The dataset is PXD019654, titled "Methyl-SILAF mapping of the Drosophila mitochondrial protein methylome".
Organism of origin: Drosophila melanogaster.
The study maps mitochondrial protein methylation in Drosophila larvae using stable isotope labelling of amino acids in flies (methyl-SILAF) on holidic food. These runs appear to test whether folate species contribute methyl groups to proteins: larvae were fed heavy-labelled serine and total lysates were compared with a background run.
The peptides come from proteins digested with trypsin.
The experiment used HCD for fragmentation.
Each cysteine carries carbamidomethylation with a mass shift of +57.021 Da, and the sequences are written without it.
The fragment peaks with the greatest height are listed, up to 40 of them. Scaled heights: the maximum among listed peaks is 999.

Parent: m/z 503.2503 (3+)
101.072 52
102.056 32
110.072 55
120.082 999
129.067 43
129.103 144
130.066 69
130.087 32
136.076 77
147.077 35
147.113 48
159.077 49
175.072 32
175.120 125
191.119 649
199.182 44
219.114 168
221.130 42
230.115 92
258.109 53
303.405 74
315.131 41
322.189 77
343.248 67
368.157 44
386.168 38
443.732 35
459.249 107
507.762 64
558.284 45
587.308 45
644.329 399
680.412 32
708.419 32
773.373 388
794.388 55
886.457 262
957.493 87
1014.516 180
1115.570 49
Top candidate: AFSSTGALEGQHFR
Est. probability: 0.99
Mods: none | Calculated monoisotopic mass: 1506.7215 Da | Mass error: +5.0 ppm | Share of listed intensity explained: 83% | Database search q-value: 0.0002 | Termini: one end was not made by the enzyme | Residues the ladder does not order: A1-F2
Peak identities: 175.120 (y1), 322.189 (y2), 459.249 (y3), 587.308 (y4), 644.329 (y5), 773.373 (y6), 886.457 (y7), 443.732 (y7++), 957.493 (y8), 1014.516 (y9), 507.762 (y9++), 1115.570 (y10), 558.284 (y10++), 219.114 (b2), 191.119 (a2), 129.067 (internal GA), 147.077 (internal SS-CO), 159.077 (internal TG), 175.072 (internal SS), 230.115 (internal TGA), 315.131 (internal EGQ), 101.072 (Imm-Q), 102.056 (Imm-E), 110.072 (Imm-H), 120.082 (Imm-F)